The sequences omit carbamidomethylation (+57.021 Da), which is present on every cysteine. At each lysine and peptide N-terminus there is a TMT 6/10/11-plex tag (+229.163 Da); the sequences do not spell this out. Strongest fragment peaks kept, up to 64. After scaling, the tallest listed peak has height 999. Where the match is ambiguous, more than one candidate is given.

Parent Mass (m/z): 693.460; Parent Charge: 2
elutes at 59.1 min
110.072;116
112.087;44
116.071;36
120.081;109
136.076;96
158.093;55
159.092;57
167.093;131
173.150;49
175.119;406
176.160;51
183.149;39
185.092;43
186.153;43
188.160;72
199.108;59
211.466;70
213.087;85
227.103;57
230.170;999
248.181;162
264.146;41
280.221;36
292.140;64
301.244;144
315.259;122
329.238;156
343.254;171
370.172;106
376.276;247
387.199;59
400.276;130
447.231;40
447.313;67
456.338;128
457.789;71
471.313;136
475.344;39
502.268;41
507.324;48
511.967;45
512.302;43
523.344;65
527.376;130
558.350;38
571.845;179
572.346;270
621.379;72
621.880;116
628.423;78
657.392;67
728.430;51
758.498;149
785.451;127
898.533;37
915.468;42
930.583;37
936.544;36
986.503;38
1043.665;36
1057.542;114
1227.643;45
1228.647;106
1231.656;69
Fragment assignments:
ion	m/z
y1+ +K	376.276
y2+ +A	447.313
y5+ +PTL	758.498
y7+ +AT	930.583
y8+ +L	1043.665
b1+ +I	343.254
b2+ +L	456.338
b3+ +A	527.376
b4+ +T	628.423
a1+	315.259
whole tag	230.170
Candidates:
* ILATPTLAK, very strong, 99%
PTMs: only the fixed ones; Elemental formula: C59[13C]8H118N12[15N]2O16; Matched intensity: 33%; Bond coverage: 6 of 8; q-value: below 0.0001; Protein: Circadian clock oscillator protein KaiB (kaiB, Q79PF5); Residues: 58-66; Protein's organism: Synechococcus elongatus; Stretches of unproven order: P5-L7

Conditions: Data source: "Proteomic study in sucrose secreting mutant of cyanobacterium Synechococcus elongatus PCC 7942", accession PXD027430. Taxonomy: Synechococcus elongatus PCC 7942 = FACHB-805. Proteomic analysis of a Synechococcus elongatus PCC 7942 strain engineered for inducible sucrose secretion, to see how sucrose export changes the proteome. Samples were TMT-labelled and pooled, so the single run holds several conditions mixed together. The sample: strain: PCC 7942. Proteins were proteolysed with trypsin. Spectrometer: Q Exactive HF.